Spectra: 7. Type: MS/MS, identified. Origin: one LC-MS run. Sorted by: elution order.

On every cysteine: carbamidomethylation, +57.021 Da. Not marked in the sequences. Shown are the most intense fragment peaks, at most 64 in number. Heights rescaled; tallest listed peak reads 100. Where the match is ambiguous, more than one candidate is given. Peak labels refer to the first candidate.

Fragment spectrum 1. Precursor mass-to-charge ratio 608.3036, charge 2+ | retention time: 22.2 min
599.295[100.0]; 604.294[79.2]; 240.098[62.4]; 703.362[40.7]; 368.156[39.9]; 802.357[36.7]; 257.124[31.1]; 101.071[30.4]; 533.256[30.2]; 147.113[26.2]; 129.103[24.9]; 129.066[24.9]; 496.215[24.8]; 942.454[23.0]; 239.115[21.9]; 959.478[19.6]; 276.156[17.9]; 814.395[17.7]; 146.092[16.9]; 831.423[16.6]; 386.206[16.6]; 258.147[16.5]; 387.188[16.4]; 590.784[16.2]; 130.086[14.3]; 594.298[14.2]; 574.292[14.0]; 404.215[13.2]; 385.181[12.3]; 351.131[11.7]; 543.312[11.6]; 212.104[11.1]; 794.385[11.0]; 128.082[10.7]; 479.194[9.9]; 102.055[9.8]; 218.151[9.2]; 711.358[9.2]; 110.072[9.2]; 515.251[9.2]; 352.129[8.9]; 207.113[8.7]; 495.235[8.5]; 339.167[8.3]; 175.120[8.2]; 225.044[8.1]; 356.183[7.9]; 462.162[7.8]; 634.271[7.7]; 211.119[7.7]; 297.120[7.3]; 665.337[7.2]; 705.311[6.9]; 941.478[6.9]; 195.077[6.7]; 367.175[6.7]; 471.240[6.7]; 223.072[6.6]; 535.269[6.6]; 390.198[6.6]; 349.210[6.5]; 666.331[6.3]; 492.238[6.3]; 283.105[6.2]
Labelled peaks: [(147.113, "y1 +K"), (276.156, "y2 +E"), (404.215, "y3 +Q"), (533.256, "y4 +E"), (604.294, "y5 +A"), (703.362, "y6 +V"), (831.423, "y7 +Q"), (959.478, "y8 +Q"), (257.124, "b2 +QQ"), (385.181, "b3 +Q"), (129.103, "y1-H2O"), (130.086, "y1-NH3"), (258.147, "y2-H2O"), (386.206, "y3-H2O"), (387.188, "y3-NH3"), (515.251, "y4-H2O"), (814.395, "y7-NH3"), (942.454, "y8-NH3"), (471.240, "y8-H2O^2"), (535.269, "y9-H2O^2"), (239.115, "b2-H2O"), (240.098, "b2-NH3"), (367.175, "b3-H2O"), (368.156, "b3-NH3"), (495.235, "b4-H2O"), (496.215, "b4-NH3"), (594.298, "b5-H2O"), (665.337, "b6-H2O"), (794.385, "b7-H2O"), (101.071, "a1"), (599.295, "parent-H2O^2"), (102.055, "immonium E")]
Peptide candidates:
#1 QQQQVAEQEK | 99%
Protein's organism: Homo sapiens

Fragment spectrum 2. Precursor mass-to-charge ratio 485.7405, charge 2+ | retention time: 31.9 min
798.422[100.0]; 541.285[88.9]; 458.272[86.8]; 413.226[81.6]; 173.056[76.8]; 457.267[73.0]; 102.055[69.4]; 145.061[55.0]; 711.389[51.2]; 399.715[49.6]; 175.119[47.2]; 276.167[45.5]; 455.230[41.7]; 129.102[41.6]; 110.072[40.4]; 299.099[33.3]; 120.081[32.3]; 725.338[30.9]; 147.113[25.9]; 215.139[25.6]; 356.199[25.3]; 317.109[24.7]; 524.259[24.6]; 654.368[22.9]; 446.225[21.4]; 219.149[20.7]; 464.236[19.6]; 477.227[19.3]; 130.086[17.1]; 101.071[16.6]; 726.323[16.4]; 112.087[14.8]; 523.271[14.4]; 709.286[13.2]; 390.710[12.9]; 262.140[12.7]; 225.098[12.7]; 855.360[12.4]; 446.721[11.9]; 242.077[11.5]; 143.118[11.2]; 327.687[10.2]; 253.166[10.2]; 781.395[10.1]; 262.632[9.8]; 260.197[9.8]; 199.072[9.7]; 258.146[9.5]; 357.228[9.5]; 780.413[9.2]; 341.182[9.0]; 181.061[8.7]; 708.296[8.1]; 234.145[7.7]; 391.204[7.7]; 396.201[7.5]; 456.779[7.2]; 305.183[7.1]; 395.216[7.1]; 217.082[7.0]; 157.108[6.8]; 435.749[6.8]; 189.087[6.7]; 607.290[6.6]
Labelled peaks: [(175.119, "y1 +R"), (276.167, "y2 +T"), (413.226, "y3 +H"), (541.285, "y4 +Q"), (654.368, "y5 +L"), (327.687, "y5^2"), (711.389, "y6 +G"), (356.199, "y6^2"), (798.422, "y7 +S"), (399.715, "y7^2"), (173.056, "b1 +(carb)-E"), (317.109, "b3 +SG"), (157.108, "y1-H2O"), (395.216, "y3-H2O"), (396.201, "y3-NH3"), (523.271, "y4-H2O"), (524.259, "y4-NH3"), (262.140, "y4-H2O^2"), (262.632, "y4-NH3^2"), (780.413, "y7-H2O"), (781.395, "y7-NH3"), (390.710, "y7-H2O^2"), (391.204, "y7-NH3^2"), (242.077, "b2-H2O"), (299.099, "b3-H2O"), (145.061, "a1"), (477.227, "parent-NH3^2"), (258.146, "internal SGL"), (101.071, "immonium Q"), (102.055, "immonium E"), (110.072, "immonium H"), (112.087, "immonium R-NH3")]
Peptide candidates:
#1 (carb)-ESGLQHTR | 99%
Protein's organism: Homo sapiens

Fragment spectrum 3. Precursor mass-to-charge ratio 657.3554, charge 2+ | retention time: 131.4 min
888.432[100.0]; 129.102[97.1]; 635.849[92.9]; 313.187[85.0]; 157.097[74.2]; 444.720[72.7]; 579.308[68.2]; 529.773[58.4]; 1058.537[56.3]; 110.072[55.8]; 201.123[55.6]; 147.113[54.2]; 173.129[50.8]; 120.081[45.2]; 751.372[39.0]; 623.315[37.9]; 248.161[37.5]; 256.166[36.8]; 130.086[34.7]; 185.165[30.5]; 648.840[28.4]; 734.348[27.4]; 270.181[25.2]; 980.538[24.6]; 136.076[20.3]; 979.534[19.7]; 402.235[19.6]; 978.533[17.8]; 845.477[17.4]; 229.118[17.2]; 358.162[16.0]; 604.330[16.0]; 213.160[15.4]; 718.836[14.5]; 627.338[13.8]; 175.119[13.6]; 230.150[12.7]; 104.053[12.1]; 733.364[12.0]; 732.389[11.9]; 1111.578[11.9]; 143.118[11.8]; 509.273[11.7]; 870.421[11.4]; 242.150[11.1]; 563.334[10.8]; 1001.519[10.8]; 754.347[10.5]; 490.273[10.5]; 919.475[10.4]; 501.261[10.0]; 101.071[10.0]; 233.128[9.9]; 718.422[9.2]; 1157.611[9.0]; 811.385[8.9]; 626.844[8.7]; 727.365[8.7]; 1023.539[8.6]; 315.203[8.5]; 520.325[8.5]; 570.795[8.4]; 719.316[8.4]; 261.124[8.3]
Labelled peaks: [(147.113, "y1 +K"), (248.161, "y2 +T"), (509.273, "y5 +GGF"), (623.315, "y6 +N"), (751.372, "y7 +Q"), (888.432, "y8 +H"), (444.720, "y8^2"), (1001.519, "y9 +I"), (501.261, "y9^2"), (1058.537, "y10 +G"), (529.773, "y10^2"), (1157.611, "y11 +V"), (579.308, "y11^2"), (157.097, "b1 +(carb)-L"), (256.166, "b2 +V"), (313.187, "b3 +G"), (563.334, "b5 +IH"), (919.475, "b9"), (130.086, "y1-NH3"), (230.150, "y2-H2O"), (733.364, "y7-H2O"), (734.348, "y7-NH3"), (870.421, "y8-H2O"), (570.795, "y11-NH3^2"), (129.102, "a1"), (648.840, "parent-NH3^2"), (270.181, "internal VGI"), (101.071, "immonium Q"), (110.072, "immonium H"), (120.081, "immonium F")]
Peptide candidates:
#1 (carb)-LVGIHQNGGFTK | 99%
Protein's organism: Homo sapiens

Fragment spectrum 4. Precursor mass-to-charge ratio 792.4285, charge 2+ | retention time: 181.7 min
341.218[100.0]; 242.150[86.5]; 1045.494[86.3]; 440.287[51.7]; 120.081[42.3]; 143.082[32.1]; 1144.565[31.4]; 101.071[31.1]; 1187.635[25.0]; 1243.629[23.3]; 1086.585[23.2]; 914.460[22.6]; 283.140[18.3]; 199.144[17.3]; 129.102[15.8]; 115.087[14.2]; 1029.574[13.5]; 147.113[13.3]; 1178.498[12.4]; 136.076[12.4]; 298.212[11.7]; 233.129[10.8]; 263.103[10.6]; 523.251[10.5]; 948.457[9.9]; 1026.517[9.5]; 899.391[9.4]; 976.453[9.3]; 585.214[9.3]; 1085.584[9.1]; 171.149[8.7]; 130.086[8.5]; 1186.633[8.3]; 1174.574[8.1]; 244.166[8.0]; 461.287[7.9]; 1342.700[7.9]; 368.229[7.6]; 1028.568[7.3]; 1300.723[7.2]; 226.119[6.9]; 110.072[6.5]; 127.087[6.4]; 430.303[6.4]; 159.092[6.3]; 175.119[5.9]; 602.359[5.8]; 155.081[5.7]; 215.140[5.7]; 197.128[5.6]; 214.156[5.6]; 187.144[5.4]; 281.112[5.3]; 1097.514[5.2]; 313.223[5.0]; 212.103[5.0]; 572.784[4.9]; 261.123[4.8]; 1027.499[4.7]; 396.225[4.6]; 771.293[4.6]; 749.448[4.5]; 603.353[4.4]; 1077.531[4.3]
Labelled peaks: [(147.113, "y1 +K"), (461.287, "y3 +WK"), (1045.494, "y8"), (523.251, "y8^2"), (1144.565, "y9 +V"), (572.784, "y9^2"), (1243.629, "y10 +V"), (1342.700, "y11 +V"), (143.082, "b1 +(carb)-V"), (242.150, "b2 +V"), (341.218, "b3 +V"), (440.287, "b4 +V"), (129.102, "y1-H2O"), (130.086, "y1-NH3"), (115.087, "a1"), (214.156, "a2"), (313.223, "a3"), (171.149, "internal VV-CO"), (197.128, "internal VP"), (199.144, "internal VV"), (212.103, "internal PN"), (298.212, "internal VVV"), (585.214, "internal PNEED"), (771.293, "internal PNEEDW"), (159.092, "immonium W")]
Peptide candidates:
#1 (carb)-VVVVVPNEEDWKK | 99%
Protein's organism: Homo sapiens

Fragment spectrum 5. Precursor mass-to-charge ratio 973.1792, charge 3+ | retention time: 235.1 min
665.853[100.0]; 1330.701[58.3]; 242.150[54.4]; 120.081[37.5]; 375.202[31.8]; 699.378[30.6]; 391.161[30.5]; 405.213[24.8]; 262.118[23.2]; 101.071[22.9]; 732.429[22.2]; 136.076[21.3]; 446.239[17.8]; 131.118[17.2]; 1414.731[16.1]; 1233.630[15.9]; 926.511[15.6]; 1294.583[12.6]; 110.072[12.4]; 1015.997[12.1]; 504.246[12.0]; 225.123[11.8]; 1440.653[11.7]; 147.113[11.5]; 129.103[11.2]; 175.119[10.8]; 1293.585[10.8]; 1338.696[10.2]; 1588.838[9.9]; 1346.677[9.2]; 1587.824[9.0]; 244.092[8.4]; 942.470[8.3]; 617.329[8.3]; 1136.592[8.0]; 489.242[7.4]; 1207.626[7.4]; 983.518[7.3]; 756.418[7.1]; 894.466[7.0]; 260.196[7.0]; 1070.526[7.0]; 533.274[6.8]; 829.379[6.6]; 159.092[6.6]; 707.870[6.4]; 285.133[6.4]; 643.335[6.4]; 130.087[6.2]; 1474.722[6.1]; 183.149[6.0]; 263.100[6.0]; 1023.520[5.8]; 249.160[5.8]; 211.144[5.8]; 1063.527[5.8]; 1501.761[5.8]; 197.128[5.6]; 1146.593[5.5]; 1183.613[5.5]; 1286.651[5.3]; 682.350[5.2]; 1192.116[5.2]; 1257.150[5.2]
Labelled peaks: [(175.119, "y1 +R"), (894.466, "y7"), (1023.520, "y8 +E"), (1136.592, "y9 +L"), (1233.630, "y10 +P"), (617.329, "y10^2"), (1330.701, "y11 +P"), (665.853, "y11^2"), (1257.150, "y22^2"), (1338.696, "y23^2 +Y"), (242.150, "b2 +LQ"), (405.213, "b3 +Y"), (1474.722, "b13"), (1587.824, "b14 +I"), (1192.116, "y21-NH3^2"), (225.123, "b2-NH3"), (183.149, "internal IP-CO"), (211.144, "internal IP"), (533.274, "internal QYLQ"), (101.071, "immonium Q"), (110.072, "immonium H"), (136.076, "immonium Y"), (1588.838, "b14 isotope")]
Peptide candidates:
#1 LQYLQGDYTLHAAIPPLEEVYSLQR | 90%
Protein's organism: Homo sapiens

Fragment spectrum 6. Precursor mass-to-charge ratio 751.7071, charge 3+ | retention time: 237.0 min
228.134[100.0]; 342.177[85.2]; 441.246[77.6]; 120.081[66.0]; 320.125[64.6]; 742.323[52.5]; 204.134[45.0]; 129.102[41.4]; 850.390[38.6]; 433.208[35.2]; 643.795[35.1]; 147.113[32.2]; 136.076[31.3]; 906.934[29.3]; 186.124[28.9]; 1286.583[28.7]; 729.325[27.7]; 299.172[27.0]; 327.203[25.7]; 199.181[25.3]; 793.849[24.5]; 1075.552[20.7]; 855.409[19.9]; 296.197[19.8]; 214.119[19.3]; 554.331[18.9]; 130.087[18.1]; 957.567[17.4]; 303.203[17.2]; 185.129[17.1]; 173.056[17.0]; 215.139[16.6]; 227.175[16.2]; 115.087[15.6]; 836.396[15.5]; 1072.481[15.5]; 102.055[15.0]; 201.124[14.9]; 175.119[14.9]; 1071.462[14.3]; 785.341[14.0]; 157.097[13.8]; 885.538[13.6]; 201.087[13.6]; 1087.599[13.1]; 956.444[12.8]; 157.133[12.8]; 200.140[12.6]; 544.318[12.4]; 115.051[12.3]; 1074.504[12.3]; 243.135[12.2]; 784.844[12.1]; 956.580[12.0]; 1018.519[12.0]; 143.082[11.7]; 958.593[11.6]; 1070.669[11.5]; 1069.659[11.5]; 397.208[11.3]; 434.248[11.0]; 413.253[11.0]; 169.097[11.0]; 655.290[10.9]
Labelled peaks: [(147.113, "y1 +K"), (204.134, "y2 +G"), (303.203, "y3 +V"), (836.396, "y7"), (1074.504, "y9 +TH"), (1286.583, "y11 +PD"), (643.795, "y11^2"), (729.325, "y13^2 +GN"), (793.849, "y14^2 +E"), (850.390, "y15^2 +L"), (906.934, "y16^2 +L"), (115.051, "b1 +(carb)-A"), (228.134, "b2 +I"), (342.177, "b3 +N"), (441.246, "b4 +V"), (554.331, "b5 +L"), (129.102, "y1-H2O"), (130.087, "y1-NH3"), (186.124, "y2-H2O"), (784.844, "y14-H2O^2"), (785.341, "y14-NH3^2"), (200.140, "a2"), (413.253, "a4"), (157.097, "internal VG"), (199.181, "internal LL-CO"), (214.119, "internal NV"), (215.139, "internal LE-CO"), (227.175, "internal LL"), (243.135, "internal LE"), (327.203, "internal INV"), (102.055, "immonium E")]
Peptide candidates:
#1 (carb)-AINVLLEGNPDTHSWEMVGK | 99%
Protein's organism: Homo sapiens

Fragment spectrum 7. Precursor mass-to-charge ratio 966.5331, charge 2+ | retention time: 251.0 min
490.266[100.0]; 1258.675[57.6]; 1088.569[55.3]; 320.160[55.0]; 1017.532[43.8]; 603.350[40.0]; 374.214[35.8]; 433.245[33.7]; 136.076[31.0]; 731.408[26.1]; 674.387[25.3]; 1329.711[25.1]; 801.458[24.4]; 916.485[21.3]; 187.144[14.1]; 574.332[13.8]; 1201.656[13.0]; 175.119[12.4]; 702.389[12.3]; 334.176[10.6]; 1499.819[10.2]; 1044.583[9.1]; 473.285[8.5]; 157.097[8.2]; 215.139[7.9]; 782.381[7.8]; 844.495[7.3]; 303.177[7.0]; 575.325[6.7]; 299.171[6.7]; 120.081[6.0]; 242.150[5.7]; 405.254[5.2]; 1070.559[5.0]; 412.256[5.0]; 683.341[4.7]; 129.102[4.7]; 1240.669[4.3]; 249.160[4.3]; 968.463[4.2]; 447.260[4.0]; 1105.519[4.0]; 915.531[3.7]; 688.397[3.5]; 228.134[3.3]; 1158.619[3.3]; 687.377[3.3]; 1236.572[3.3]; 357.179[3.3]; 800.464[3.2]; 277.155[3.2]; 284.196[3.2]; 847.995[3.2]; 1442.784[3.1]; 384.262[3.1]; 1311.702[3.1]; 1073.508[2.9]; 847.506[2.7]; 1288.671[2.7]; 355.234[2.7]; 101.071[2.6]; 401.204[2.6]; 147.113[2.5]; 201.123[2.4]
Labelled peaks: [(175.119, "y1 +R"), (303.177, "y2 +Q"), (374.214, "y3 +A"), (473.285, "y4 +V"), (574.332, "y5 +T"), (702.389, "y6 +Q"), (801.458, "y7 +V"), (916.485, "y8 +D"), (1017.532, "y9 +T"), (1088.569, "y10 +A"), (1201.656, "y11 +L"), (1258.675, "y12 +G"), (1329.711, "y13 +A"), (1442.784, "y14 +L"), (1499.819, "y15 +G"), (157.097, "b1 +(carb)-L"), (320.160, "b2 +Y"), (433.245, "b3 +I"), (490.266, "b4 +G"), (603.350, "b5 +L"), (674.387, "b6 +A"), (731.408, "b7 +G"), (844.495, "b8 +L"), (915.531, "b9 +A"), (1070.559, "y10-H2O"), (1240.669, "y12-H2O"), (1311.702, "y13-H2O"), (129.102, "a1"), (405.254, "a3"), (201.123, "internal TV"), (228.134, "internal VQ"), (242.150, "internal GLA"), (249.160, "internal YI-CO"), (277.155, "internal YI"), (284.196, "internal IGL"), (299.171, "internal VAQ"), (334.176, "internal YIG"), (355.234, "internal IGLA"), (447.260, "internal YIGL"), (101.071, "immonium Q"), (136.076, "immonium Y")]
Peptide candidates:
#1 (carb)-LYIGLAGLATDVQTVAQR | 99%
Protein's organism: Homo sapiens
Probable second peptide in the scan: TLADLQLEYLDLYLMHWPYAFER, 3+, precursor 967.48. Ions: b2 215.139, b4 401.204, y6 782.381, y7 968.463, y8 1105.519

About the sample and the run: Sample source (organism): Homo sapiens. Sample details: material: cell line; strain: KURAMOCHI. Proteins were cut into peptides with trypsin. The data were collected using HCD fragmentation.